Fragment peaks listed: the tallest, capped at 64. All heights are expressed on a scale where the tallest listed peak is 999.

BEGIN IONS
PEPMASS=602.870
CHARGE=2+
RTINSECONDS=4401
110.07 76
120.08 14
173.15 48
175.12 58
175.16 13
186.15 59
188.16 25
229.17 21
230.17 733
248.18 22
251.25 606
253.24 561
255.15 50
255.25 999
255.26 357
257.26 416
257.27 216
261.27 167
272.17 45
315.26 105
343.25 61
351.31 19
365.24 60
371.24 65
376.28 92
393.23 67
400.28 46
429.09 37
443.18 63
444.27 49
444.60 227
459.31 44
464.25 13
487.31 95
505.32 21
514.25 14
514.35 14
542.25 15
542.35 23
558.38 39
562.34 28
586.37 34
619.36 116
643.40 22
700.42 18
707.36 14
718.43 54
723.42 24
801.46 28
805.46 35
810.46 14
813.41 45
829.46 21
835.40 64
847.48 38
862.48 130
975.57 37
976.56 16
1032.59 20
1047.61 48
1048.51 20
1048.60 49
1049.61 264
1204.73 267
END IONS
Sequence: [TMT6plex]-IGSVGGEK[TMT6plex]
Match confidence: 90%
Calculated monoisotopic mass: 1203.7229 Da | Matched intensity: 28% | Bonds covered: 7 of 7 | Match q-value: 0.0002 | Protein match: WD repeat domain 1 (A0A3Q2DVI0) | Position in protein: 224-231 | Taxon: Cyprinodon variegatus | Observed mass: 1203.725 Da | Order taken from the database: none
Peak assignments: [(376.28, "y1"), (505.32, "y2"), (562.34, "y3"), (619.36, "y4"), (718.43, "y5"), (805.46, "y6"), (862.48, "y7"), (343.25, "b1"), (400.28, "b2"), (487.31, "b3"), (586.37, "b4"), (643.40, "b5"), (700.42, "b6"), (829.46, "b7"), (315.26, "a1"), (459.31, "a3"), (558.38, "a4"), (801.46, "a7"), (1204.73, "precursor"), (230.17, "cleaved tag")]

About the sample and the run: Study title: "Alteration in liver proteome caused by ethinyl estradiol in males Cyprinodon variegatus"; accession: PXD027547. Species of origin: Cyprinodon variegatus. Liver proteins extracted in urea/thiourea/CHAPS by sonication, acetone precipitated, trypsin digested, TMT10-plex labelled, pooled, high-pH reversed-phase fractionated into 8 fractions; nanoLC (EASY-nLC) ESI-MS/MS on LTQ Orbitrap Elite. Conditions of this sample: run type: fraction series; material: liver; sex: male; TMT mix: 5 ethinyl estradiol 100 ng/L pools and 5 solvent control (DMSO) pools; time: 7 days exposure. The peptides result from digestion with trypsin. For these measurements the instrument was LTQ Orbitrap Elite.